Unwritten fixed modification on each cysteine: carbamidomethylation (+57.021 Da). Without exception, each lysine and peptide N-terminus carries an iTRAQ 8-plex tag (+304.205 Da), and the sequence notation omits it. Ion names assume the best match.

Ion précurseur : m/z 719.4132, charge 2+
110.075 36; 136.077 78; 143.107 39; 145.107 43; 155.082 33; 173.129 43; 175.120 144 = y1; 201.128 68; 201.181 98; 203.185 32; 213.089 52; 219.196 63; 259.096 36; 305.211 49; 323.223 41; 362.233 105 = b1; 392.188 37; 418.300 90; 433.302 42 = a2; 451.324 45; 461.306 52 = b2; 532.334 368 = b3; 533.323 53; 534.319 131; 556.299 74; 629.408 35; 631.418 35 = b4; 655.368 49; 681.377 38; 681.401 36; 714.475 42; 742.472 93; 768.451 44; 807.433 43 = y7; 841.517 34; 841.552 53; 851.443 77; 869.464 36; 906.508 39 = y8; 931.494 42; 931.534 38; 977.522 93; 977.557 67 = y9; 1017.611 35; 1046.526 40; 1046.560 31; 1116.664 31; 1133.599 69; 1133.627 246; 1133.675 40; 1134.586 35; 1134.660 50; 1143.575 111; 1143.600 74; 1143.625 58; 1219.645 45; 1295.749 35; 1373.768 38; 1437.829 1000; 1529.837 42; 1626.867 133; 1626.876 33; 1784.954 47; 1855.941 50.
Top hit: GVAVVSALFDR
ID confidence: high
Elemental formula: C58[13C]7H108N17[15N]O18; Bond coverage: 5 of 10; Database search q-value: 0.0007

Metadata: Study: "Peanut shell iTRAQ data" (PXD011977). The analysed material came from Arachis hypogaea. Experimental condition: run type: fraction series; material: shell; extract: high-pH reversed-phase peptide fraction; itraq channels: mixed treatment conditions. Digest: trypsin. Acquisition instrument: TripleTOF 5600.